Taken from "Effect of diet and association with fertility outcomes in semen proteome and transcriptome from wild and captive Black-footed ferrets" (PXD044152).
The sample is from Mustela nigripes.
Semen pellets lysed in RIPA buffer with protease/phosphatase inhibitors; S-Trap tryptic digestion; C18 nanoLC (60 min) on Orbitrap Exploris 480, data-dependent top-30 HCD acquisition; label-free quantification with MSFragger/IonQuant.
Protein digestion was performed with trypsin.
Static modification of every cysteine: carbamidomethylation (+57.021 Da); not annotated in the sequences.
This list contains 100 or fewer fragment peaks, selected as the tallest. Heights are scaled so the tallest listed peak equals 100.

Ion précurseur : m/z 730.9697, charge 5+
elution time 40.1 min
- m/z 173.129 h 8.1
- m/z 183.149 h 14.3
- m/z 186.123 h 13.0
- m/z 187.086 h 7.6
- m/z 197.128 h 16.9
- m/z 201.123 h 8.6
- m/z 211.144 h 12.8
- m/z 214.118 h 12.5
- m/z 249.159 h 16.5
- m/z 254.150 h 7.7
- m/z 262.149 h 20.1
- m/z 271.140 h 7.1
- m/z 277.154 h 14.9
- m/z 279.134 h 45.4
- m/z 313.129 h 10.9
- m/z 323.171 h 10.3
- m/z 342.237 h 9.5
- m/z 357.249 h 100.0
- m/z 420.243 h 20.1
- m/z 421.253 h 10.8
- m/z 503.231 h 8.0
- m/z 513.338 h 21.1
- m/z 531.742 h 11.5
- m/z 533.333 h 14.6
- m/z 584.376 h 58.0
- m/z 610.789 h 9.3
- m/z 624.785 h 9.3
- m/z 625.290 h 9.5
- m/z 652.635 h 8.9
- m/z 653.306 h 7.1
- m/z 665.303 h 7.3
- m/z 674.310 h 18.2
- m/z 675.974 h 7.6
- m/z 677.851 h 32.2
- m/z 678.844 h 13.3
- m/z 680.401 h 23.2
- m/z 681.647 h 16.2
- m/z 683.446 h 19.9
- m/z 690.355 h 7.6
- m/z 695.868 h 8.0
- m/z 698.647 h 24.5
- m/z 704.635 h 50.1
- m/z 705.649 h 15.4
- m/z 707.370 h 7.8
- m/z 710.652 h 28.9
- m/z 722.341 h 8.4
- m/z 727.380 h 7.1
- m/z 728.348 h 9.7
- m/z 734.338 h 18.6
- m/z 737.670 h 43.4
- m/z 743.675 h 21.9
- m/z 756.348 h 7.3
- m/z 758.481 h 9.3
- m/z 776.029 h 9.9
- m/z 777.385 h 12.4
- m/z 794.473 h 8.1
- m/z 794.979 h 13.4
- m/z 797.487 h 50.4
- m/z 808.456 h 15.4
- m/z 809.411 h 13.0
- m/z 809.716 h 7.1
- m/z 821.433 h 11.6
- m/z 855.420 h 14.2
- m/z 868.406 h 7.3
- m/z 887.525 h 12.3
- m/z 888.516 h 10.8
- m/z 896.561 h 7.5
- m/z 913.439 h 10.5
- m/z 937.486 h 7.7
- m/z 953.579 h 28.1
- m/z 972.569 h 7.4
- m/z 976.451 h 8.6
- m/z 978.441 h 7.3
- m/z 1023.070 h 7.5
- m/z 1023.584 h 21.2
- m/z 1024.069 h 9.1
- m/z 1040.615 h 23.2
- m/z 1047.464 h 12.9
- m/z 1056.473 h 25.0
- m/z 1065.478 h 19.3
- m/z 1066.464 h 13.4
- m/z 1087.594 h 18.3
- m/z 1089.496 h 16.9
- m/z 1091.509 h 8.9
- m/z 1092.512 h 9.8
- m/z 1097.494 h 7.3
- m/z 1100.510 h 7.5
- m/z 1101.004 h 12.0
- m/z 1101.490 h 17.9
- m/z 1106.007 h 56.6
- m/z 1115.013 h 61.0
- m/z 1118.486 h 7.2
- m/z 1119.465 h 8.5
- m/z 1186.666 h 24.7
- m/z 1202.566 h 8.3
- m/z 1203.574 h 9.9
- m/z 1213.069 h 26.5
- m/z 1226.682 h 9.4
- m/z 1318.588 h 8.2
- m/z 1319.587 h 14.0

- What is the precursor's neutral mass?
  That works out to 3649.812 Da: (m/z − 1.00728) × 5.

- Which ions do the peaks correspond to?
  y3 (357.249), y5 (513.338), y6 (584.376), y7 (683.446), y8 (797.487), y9 (896.561), y10 (953.579), y11 (1040.615), y12 (1226.682), b4 (421.253), b8 (868.406), b9++ (503.231), b10++ (531.742), b11++ (624.785), b12++ (674.310), b18++ (978.441), b18+++ (652.635), b19+++ (681.647), b20++ (1065.478), b20+++ (710.652), b21++ (1115.013), b21+++ (743.675), b22+++ (776.029), b23++ (1213.069), y11-NH3 (1023.584), b7-H2O (690.355), b12-H2O++ (665.303), b20-H2O++ (1056.473), b21-H2O++ (1106.007), int(PL-CO) (183.149), int(VN-CO) (186.123), int(VP) (197.128), int(PL) (211.144), int(VN) (214.118), int(GVP) (254.150), int(GVN) (271.140), b11++ M+1 (625.290)

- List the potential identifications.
  LGIHAESCHGWVLGEHGDSSVPVWSGVNVAGVPLK
Chance of being right: 99%

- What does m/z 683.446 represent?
  m/z 683.446 is y7: the last 7 residues (VAGVPLK), charge 1+.

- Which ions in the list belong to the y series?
  y3, y5, y6, y7, y8, y9, y10, y11 and y12.

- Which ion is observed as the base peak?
  m/z 357.249 is assigned as y3, that is, the last 3 residues (PLK), charge 1+.

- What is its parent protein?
  L-lactate dehydrogenase (LOC101686916, A0A8U0NHL0, Mustela putorius), residues 221 to 255.